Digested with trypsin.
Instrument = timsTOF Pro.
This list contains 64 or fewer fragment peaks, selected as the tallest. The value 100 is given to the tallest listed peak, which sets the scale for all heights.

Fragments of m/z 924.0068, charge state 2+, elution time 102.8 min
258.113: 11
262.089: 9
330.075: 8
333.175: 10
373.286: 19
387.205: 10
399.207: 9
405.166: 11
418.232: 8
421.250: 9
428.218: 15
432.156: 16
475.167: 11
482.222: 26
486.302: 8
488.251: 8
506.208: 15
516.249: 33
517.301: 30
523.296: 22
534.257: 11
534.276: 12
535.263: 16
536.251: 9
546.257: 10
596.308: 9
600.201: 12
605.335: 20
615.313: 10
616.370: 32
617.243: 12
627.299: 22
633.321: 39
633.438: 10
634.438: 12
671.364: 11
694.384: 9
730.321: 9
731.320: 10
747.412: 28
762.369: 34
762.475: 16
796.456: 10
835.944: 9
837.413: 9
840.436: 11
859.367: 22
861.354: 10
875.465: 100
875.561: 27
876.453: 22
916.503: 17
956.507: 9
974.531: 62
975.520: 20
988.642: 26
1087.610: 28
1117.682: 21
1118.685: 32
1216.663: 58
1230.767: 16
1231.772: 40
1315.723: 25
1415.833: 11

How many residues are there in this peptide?
16 residues.

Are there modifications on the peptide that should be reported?
Yes. Modification(s): propionamide on C4.

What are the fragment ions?
b3 at 258.113, y3 at 373.286, b4 at 432.156, b6-NH3 at 600.201, b6 at 617.243, y5 at 633.438, b7 at 730.321, y6 at 762.475, b8 at 859.367, y7 at 875.561, y8 at 988.642, y9 at 1117.682, y10 at 1230.767, y12 at 1415.833

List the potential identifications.
AADC[Propionamide]GQLEILEFLLLK
Chance of being right: 99%

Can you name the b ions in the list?
b3, b4, b6, b7 and b8.

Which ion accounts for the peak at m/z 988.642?
Peak m/z 988.642 -> y8: the last 8 residues (ILEFLLLK), charge 1+.

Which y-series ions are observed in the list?
y3, y5, y6, y7, y8, y9, y10 and y12.